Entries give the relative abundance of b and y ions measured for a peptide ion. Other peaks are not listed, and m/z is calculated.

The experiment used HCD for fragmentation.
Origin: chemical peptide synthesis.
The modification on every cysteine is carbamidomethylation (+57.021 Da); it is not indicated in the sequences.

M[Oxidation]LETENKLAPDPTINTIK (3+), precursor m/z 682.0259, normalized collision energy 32
'147.113' '15' (y1)
'260.197' '5' (y2)
'261.127' '37' (b2)
'361.245' '3' (y3)
'390.169' '20' (b3)
'393.740' '26' (y7(2+))
'431.702' '3' (b7(2+))
'475.287' '16' (y4)
'488.244' '2' (b8(2+))
'491.217' '4' (b4)
'499.779' '19' (y9(2+))
'523.763' '4' (b9(2+))
'535.298' '2' (y10(2+))
'588.372' '9' (y5)
'620.260' '6' (b5)
'655.888' '2' (y12(2+))
'689.419' '8' (y6)
'734.303' '5' (b6)
'786.472' '100' (y7)
'827.954' '8' (y15(2+))
'862.398' '7' (b7)
'892.475' '13' (y16(2+))
'901.499' '15' (y8)
'949.017' '3' (y17(2+))
'949.482' '3' (b17(2+))
'975.482' '8' (b8)
'998.552' '82' (y9)
'1046.519' '13' (b9)
'1069.589' '28' (y10)
'1182.673' '10' (y11)

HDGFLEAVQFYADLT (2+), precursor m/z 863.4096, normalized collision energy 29
'120.066' '6' (y1)
'233.150' '31' (y2)
'253.093' '15' (b2)
'310.115' '3' (b3)
'348.177' '3' (y3)
'385.677' '25' (b7(2+))
'419.214' '4' (y4)
'435.211' '58' (b8(2+))
'457.183' '18' (b4)
'499.241' '22' (b9(2+))
'570.267' '25' (b5)
'572.775' '54' (b10(2+))
'582.277' '9' (y5)
'654.306' '10' (b11(2+))
'689.825' '4' (b12(2+))
'699.310' '44' (b6)
'729.345' '2' (y6)
'770.347' '77' (b7)
'857.404' '3' (y7)
'869.415' '91' (b8)
'997.474' '100' (b9)
'1144.542' '75' (b10)
'1307.605' '20' (b11)
'1378.643' '14' (b12)
'1493.670' '53' (b13)

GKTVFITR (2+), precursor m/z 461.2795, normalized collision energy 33
'175.119' '16' (y1)
'186.124' '43' (b2)
'276.167' '4' (y2)
'287.171' '9' (b3)
'386.240' '3' (b4)
'389.251' '11' (y3)
'432.769' '2' (y7(2+))
'536.319' '52' (y4)
'635.388' '46' (y5)
'736.435' '100' (y6)

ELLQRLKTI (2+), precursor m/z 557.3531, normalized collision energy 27
'132.102' '7' (y1)
'233.150' '71' (y2)
'243.134' '41' (b2)
'356.218' '6' (b3)
'361.245' '13' (y3)
'379.748' '4' (y6(2+))
'436.290' '33' (y7(2+))
'441.282' '14' (b7(2+))
'491.806' '100' (b8(2+))
'492.832' '20' (y8(2+))
'630.430' '16' (y5)
'640.378' '9' (b5)
'753.462' '16' (b6)
'758.488' '32' (y6)
'871.572' '42' (y7)
'881.557' '62' (b7)
'982.604' '3' (b8)
'984.656' '1' (y8)